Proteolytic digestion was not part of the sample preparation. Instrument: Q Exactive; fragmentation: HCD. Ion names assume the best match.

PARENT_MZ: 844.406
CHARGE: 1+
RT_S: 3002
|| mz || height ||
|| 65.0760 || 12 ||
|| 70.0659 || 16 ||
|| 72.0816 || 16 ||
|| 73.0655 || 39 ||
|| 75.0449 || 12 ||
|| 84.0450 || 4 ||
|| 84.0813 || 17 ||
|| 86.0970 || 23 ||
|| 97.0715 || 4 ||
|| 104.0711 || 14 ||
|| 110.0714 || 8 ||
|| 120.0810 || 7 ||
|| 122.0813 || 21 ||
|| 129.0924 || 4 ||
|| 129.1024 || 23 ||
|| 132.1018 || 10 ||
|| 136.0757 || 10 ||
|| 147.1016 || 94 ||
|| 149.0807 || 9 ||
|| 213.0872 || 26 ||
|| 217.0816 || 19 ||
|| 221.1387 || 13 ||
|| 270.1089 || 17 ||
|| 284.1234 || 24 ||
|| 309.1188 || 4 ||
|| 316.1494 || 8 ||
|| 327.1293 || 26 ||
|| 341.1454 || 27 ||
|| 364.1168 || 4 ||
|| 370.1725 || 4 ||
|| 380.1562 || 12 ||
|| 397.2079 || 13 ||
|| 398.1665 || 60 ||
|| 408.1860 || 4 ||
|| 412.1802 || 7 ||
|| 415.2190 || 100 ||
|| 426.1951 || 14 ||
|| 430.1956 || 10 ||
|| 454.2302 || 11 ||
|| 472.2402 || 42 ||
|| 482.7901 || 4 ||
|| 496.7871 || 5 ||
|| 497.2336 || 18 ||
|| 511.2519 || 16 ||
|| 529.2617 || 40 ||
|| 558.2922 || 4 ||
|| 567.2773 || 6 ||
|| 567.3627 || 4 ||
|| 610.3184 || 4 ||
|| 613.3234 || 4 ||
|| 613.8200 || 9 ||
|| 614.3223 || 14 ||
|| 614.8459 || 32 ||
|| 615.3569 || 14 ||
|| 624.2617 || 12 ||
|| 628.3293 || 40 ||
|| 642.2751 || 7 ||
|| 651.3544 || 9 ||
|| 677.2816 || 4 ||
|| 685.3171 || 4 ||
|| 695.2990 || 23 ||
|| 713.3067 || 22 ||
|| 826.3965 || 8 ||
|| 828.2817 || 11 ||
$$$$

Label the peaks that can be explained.
y1 132.1018 | y4 415.2190 | y5 472.2402 | y6 529.2617 | y7 628.3293 | b2 217.0816 | b3 316.1494 | b5 430.1956 | b7 642.2751 | b8 713.3067 | y4-H2O 397.2079 | y5-H2O 454.2302 | y6-H2O 511.2519 | y7-H2O 610.3184 | b5-H2O 412.1802 | b7-H2O 624.2617 | b8-H2O 695.2990 | a8 685.3171 | precursor-H2O 826.3965 | int(PD) 213.0872 | int(GPD) 270.1089 | int(PDA) 284.1234 | int(GGPD) 327.1293 | int(GPDA) 341.1454 | imm P 70.0659 | imm V 72.0816 | imm E-H2O 84.0450 | imm L/I 86.0970

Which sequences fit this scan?
SEVGGPDAL, probability 99%

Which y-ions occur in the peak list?
y1, y4, y5, y6 and y7.

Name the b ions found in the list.
b2, b3, b5, b7 and b8.